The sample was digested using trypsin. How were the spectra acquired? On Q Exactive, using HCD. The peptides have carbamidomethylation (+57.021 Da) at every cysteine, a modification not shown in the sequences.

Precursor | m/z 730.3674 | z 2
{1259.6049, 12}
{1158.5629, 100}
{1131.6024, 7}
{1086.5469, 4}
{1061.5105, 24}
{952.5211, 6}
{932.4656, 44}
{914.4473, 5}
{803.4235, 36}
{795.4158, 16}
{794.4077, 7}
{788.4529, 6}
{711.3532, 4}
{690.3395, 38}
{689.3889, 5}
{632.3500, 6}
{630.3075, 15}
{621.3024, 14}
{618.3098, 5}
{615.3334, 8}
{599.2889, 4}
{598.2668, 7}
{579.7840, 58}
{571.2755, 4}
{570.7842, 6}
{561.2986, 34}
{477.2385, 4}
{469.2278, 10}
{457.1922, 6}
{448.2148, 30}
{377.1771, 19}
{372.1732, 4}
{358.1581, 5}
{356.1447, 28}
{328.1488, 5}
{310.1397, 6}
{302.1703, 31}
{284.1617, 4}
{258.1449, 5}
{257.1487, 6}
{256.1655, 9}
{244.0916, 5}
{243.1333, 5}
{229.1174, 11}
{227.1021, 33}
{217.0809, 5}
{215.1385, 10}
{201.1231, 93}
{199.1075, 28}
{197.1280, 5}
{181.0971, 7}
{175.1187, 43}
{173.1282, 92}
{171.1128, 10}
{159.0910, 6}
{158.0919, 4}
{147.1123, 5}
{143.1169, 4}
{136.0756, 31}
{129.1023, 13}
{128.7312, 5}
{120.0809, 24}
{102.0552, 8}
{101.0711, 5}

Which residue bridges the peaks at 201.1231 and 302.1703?
The spacing comes out at 101.0472. That corresponds to threonine (T), residue mass 101.0477.

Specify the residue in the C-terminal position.
It is arginine (R).

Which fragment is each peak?
mz,ion
102.0552,imm E
158.0919,y1-NH3
171.1128,internal-TP-CO
173.1282,a2
175.1187,y1
181.0971,internal-TP-H2O
197.1280,internal-LT-H2O
199.1075,internal-TP
201.1231,b2
215.1385,internal-LT
227.1021,internal-PE
243.1333,internal-EL
284.1617,b3-H2O
302.1703,b3
310.1397,internal-TPE-H2O
328.1488,internal-TPE
356.1447,internal-PEE
372.1732,internal-EEL
377.1771,y3
448.2148,y4
457.1922,internal-TPEE
469.2278,internal-PEEL
561.2986,y5
570.7842,y10-H2O++
571.2755,y10-NH3++
579.7840,y10++
598.2668,internal-PEELE
621.3024,y11-H2O++
630.3075,y11++
690.3395,y6
711.3532,internal-PEELEL
803.4235,y7
914.4473,y8-H2O
932.4656,y8
1061.5105,y9
1158.5629,y10
1259.6049,y11

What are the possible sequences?
SLTPEELELASDR - 99%

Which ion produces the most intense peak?
The identity of the m/z 1158.5629 peak is y10: the last 10 residues (PEELELASDR), charge 1+.

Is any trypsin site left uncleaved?
Missed sites: 0.

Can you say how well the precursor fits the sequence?
The m/z calculates to 730.3674, so the error is 0.0 ppm.